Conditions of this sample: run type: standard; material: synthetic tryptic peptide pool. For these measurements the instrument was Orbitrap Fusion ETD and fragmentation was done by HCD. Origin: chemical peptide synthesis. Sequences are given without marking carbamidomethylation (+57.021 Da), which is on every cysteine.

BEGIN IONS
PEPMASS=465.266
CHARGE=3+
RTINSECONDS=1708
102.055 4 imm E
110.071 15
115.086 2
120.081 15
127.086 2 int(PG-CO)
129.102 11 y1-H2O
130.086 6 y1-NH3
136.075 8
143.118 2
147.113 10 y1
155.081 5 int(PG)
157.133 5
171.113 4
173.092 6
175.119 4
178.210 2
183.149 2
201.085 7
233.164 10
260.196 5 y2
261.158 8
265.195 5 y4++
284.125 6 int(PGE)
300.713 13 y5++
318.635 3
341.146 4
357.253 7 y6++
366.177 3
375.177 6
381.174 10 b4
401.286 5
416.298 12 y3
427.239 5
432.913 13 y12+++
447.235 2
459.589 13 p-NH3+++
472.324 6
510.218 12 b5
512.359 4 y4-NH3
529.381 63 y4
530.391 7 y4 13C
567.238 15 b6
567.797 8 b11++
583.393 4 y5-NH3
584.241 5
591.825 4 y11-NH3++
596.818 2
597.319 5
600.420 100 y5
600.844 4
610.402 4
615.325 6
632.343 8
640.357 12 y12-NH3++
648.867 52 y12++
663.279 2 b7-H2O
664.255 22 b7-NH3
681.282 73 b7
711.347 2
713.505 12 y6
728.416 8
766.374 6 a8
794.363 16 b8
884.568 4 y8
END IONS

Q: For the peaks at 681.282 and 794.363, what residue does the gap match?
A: Here the gap is 113.081, a match for leucine or isoleucine (L/I) with its residue mass of 113.084.

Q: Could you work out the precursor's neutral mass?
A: In daltons, 1392.776, from (m/z − 1.00728) × 3.

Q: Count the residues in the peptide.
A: The peptide is 13 residues long.

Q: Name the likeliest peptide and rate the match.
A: PPGEEGNIAIRIK
Chance of being right: 0.99